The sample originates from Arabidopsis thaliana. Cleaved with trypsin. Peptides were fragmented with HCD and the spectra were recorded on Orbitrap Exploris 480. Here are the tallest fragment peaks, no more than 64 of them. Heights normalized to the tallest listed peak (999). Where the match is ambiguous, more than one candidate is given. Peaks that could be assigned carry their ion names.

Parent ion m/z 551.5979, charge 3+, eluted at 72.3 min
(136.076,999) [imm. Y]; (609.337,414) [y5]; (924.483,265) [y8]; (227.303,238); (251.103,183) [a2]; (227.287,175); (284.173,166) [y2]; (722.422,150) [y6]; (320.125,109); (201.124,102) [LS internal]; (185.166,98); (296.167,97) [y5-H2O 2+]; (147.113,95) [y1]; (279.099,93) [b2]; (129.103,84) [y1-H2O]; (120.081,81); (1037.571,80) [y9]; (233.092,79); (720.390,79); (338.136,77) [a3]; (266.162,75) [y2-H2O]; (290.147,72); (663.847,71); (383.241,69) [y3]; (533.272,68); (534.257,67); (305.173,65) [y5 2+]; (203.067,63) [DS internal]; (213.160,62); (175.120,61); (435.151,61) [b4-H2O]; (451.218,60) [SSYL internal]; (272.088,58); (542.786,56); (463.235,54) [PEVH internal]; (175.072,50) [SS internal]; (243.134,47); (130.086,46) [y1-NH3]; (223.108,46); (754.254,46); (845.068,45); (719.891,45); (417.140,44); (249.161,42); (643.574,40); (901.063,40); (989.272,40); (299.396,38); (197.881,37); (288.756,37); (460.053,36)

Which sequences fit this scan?
YDSSYLSDLPEVHK (0.99)